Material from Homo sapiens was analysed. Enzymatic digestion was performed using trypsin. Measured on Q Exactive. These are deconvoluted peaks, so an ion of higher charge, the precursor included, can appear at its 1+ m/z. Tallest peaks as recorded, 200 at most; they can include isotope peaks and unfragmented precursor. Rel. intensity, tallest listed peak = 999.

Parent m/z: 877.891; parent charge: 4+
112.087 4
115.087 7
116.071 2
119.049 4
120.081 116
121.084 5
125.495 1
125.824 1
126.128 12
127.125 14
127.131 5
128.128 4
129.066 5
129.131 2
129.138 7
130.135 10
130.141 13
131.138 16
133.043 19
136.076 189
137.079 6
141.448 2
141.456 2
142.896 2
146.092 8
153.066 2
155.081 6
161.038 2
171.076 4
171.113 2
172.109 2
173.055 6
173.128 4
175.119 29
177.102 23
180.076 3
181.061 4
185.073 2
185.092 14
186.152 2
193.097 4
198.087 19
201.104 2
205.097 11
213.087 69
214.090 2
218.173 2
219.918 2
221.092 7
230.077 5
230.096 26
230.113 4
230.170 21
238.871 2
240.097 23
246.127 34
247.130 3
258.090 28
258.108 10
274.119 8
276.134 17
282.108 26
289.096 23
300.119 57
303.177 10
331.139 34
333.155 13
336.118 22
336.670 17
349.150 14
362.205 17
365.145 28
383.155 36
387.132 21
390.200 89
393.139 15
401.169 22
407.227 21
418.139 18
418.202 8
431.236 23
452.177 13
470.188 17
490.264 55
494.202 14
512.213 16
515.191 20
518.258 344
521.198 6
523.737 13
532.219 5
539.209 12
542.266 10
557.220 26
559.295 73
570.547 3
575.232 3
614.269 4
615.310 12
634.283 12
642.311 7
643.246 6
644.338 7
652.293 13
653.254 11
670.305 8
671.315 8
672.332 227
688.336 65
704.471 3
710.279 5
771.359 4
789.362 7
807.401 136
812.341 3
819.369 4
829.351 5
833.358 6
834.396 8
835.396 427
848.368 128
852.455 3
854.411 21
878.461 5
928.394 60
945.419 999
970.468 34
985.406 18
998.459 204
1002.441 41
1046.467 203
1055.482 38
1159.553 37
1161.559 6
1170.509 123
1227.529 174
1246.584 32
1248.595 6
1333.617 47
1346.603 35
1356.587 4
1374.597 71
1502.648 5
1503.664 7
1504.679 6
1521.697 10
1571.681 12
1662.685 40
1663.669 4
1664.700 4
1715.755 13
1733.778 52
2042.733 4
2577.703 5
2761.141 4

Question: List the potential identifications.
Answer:
#1 (tmt)-C(cam)QPGYYGDGFQC(cam)IPDSTSSLTPC(cam)EQQQR, 0.99

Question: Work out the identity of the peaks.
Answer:
112.087	imm(R-NH3)
120.081	imm(F)
121.084	imm(F) M+1
126.128	reporter
127.125	reporter
127.131	reporter
128.128	reporter
129.131	reporter
129.138	reporter
130.135	reporter
130.141	reporter
131.138	reporter
133.043	imm(C(cam))
136.076	imm(Y)
137.079	imm(Y) M+1
155.081	int. PG
173.055	int. GD
175.119	y1
177.102	int. GF-CO
185.092	int. PD-CO
193.097	int. GY-CO
205.097	int. GF
213.087	int. PD
214.090	int. PD M+1
221.092	int. GY
230.077	int. GDG
230.096	int. PC(cam)-CO
230.113	int. EQ-CO
230.170	cleaved tag
240.097	int. EQ-H2O
246.127	int. C(cam)I-CO
247.130	int. C(cam)I-CO M+1
258.090	int. PC(cam)
258.108	int. EQ
274.119	int. C(cam)I
276.134	int. FQ
282.108	int. PDS-H2O
289.096	int. QC(cam)
300.119	int. PDS
303.177	y2
333.155	int. GFQ
336.118	int. YGD
362.205	a1
387.132	int. PC(cam)E
390.200	b1
393.139	int. YGDG
401.169	int. PDST
418.139	int. C(cam)EQ
431.236	y3
490.264	a2
515.191	int. PC(cam)EQ
518.258	b2
523.737	y8^2+
542.266	y4-NH3
559.295	y4
575.232	int. PDSTSS
615.310	b3
643.246	int. PC(cam)EQQ
644.338	a4
653.254	int. PGYYGD
671.315	y5-NH3
672.332	b4
688.336	y5
807.401	a5
835.396	b5
848.368	y6
928.394	y7-NH3
945.419	y7
970.468	a6
998.459	b6
1046.467	y8
1055.482	b7
1159.553	y9
1170.509	b8
1227.529	b9
1246.584	y10
1333.617	y11
1346.603	a10
1356.587	b10-H2O
1374.597	b10
1502.648	b11
1503.664	b11 M+1
1504.679	b11 M+2
1521.697	y13
1662.685	b12
1715.755	y15-H2O
1733.778	y15

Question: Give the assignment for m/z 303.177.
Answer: m/z 303.177 is y2: the last 2 residues (QR), charge 1+.

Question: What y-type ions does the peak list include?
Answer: y1, y2, y3, y4, y5, y6, y7, y8, y9, y10, y11, y13 and y15.

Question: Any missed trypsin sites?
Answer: Zero.

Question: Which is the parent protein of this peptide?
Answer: Nidogen-2 (NID2, Q14112), residues 918 to 945.